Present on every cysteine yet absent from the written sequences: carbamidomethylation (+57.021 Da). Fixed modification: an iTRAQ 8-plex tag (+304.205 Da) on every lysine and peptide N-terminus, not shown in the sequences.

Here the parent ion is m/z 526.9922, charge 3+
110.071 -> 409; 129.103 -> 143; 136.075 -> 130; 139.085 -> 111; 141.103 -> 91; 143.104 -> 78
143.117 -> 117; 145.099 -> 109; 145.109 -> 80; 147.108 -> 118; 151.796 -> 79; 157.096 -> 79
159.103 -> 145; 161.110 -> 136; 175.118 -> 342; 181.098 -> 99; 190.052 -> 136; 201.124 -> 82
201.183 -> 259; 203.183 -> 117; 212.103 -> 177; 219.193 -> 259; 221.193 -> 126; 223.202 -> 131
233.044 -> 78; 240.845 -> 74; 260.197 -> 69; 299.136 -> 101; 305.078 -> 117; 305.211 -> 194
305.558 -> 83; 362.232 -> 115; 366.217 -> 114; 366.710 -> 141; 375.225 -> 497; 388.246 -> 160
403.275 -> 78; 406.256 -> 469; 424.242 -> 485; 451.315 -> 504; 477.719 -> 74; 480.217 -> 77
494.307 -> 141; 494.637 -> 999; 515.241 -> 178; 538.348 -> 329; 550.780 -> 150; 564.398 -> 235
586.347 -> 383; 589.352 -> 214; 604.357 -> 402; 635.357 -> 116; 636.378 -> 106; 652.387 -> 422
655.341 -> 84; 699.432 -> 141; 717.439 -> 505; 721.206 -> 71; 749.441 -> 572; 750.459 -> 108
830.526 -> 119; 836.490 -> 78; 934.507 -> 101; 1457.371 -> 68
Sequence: TPTILPNSK, high
Elemental formula: C57[13C]14H123N17[15N]2O20 | Precursor mass error: -3.4 ppm | Bonds covered: 7 of 8 | Neutral mass: 1577.955 Da
Matched peaks:
110.071 -> 409 n/a; 129.103 -> 143 n/a; 136.075 -> 130 n/a; 139.085 -> 111 n/a; 141.103 -> 91 n/a; 143.104 -> 78 n/a
143.117 -> 117 n/a; 145.099 -> 109 n/a; 145.109 -> 80 n/a; 147.108 -> 118 n/a; 151.796 -> 79 n/a; 157.096 -> 79 n/a
159.103 -> 145 n/a; 161.110 -> 136 n/a; 175.118 -> 342 n/a; 181.098 -> 99 n/a; 190.052 -> 136 n/a; 201.124 -> 82 n/a
201.183 -> 259 n/a; 203.183 -> 117 n/a; 212.103 -> 177 n/a; 219.193 -> 259 n/a; 221.193 -> 126 n/a; 223.202 -> 131 n/a
233.044 -> 78 n/a; 240.845 -> 74 n/a; 260.197 -> 69 n/a; 299.136 -> 101 internal PNS; 305.078 -> 117 n/a; 305.211 -> 194 cleaved tag
305.558 -> 83 n/a; 362.232 -> 115 n/a; 366.217 -> 114 y(4)-H2O 2+; 366.710 -> 141 y(4)-NH3 2+; 375.225 -> 497 y(4) 2+; 388.246 -> 160 n/a
403.275 -> 78 n/a; 406.256 -> 469 b(1); 424.242 -> 485 n/a; 451.315 -> 504 y(1); 477.719 -> 74 n/a; 480.217 -> 77 n/a
494.307 -> 141 n/a; 494.637 -> 999 n/a; 515.241 -> 178 n/a; 538.348 -> 329 y(2); 550.780 -> 150 n/a; 564.398 -> 235 n/a
586.347 -> 383 b(3)-H2O; 589.352 -> 214 n/a; 604.357 -> 402 b(3); 635.357 -> 116 y(3)-NH3; 636.378 -> 106 n/a; 652.387 -> 422 y(3)
655.341 -> 84 n/a; 699.432 -> 141 b(4)-H2O; 717.439 -> 505 b(4); 721.206 -> 71 n/a; 749.441 -> 572 y(4); 750.459 -> 108 n/a
830.526 -> 119 b(5); 836.490 -> 78 n/a; 934.507 -> 101 n/a; 1457.371 -> 68 n/a

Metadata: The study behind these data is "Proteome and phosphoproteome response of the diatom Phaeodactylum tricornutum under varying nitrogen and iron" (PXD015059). Derived from Phaeodactylum tricornutum. Experimental condition: material: cells; fraction: fraction 2. Mass spectrometer: LTQ Orbitrap Velos.